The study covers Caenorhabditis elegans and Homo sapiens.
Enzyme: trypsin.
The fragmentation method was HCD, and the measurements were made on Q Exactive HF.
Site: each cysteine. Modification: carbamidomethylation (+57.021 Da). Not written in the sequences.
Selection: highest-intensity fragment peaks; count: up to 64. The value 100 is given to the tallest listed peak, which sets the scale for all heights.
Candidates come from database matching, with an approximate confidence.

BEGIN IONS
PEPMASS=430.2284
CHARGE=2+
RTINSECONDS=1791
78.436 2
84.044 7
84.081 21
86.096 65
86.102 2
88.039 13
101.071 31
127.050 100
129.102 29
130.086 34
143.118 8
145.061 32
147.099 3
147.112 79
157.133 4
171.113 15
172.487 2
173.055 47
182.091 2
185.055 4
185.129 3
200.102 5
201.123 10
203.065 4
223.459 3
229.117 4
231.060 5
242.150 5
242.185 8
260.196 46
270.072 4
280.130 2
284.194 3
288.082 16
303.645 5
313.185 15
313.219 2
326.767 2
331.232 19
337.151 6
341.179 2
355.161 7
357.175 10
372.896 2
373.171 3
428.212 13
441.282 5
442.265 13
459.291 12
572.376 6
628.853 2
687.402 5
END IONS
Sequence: GDDLQAIK
Estimated probability: 99%
Not ruled out: none in contention
Intensity explained: 76%; Cleavages seen: 6 of 7; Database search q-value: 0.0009
Ion assignments:
- 84.044: Imm-Q-NH3
- 84.081: Imm-K-NH3
- 86.096: Imm-L/I
- 88.039: Imm-D
- 101.071: Imm-Q
- 129.102: y1-H2O
- 130.086: y1-NH3
- 145.061: a2
- 147.112: y1
- 157.133: int(AI-CO)
- 173.055: b2
- 185.129: int(AI)
- 200.102: int(QA)
- 201.123: int(DL-CO)
- 203.065: int(DD-CO)
- 229.117: int(DL)
- 231.060: int(DD)
- 242.150: int(LQ)
- 242.185: y2-H2O
- 260.196: y2
- 270.072: b3-H2O
- 288.082: b3
- 313.185: int(LQA)
- 331.232: y3
- 357.175: int(DLQ)
- 428.212: int(DLQA)
- 441.282: y4-H2O
- 442.265: y4-NH3
- 459.291: y4
- 572.376: y5
- 687.402: y6